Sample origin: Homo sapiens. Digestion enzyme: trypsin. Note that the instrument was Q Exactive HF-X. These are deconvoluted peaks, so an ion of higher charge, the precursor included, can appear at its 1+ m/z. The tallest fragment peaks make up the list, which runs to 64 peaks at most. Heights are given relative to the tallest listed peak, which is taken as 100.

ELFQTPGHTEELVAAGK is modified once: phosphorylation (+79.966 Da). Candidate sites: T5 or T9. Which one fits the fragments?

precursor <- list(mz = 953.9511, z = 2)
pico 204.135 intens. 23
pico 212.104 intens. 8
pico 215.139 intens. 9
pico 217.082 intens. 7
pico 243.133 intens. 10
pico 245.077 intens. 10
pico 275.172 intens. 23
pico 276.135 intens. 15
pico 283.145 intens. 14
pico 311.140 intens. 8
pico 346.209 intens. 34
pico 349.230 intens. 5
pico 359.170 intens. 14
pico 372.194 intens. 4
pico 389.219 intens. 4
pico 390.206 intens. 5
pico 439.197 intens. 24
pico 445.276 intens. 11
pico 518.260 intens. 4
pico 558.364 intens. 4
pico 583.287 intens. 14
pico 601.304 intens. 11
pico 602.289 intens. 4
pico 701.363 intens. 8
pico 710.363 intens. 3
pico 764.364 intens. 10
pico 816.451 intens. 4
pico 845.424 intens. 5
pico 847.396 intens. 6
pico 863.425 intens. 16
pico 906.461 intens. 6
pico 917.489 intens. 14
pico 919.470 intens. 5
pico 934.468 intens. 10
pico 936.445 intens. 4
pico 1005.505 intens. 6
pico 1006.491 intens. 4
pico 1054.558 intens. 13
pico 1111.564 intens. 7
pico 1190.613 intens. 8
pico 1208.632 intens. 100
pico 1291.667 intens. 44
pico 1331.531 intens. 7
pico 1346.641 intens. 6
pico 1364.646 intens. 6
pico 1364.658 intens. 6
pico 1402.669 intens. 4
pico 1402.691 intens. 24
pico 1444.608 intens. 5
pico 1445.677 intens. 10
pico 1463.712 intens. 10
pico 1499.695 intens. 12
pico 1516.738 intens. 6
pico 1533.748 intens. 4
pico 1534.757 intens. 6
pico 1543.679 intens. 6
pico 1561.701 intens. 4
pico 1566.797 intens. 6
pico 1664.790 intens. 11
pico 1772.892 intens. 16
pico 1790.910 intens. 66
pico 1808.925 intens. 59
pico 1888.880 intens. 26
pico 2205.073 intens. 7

Fits T5, not T9: y9 at 917.489, y10 at 1054.558 and y12 at 1208.632. The position is T5, as in ELFQT[Phospho]PGHTEELVAAGK.

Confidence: 0.99
Peak annotations: 204.135 [y2], 215.139 [a2], 243.133 [b2], 275.172 [y3], 276.135 [FQ internal], 346.209 [y4], 372.194 [b3-H2O], 389.219 [LFQ internal], 390.206 [b3], 445.276 [y5], 518.260 [b4], 558.364 [y6], 601.304 [b5-H3PO4], 710.363 [y14-H3PO4^2+], 816.451 [y8], 917.489 [y9], 1054.558 [y10], 1111.564 [y11], 1190.613 [y12-H2O], 1208.632 [y12], 1291.667 [y13-H3PO4], 1331.531 [b11-H2O], 1364.646 [b12-H3PO4], 1444.608 [b12-H2O], 1463.712 [b13-H3PO4], 1499.695 [y14-H2O], 1534.757 [b14-H3PO4], 1543.679 [b13-H2O], 1561.701 [b13], 1566.797 [y15-H3PO4], 1664.790 [y15]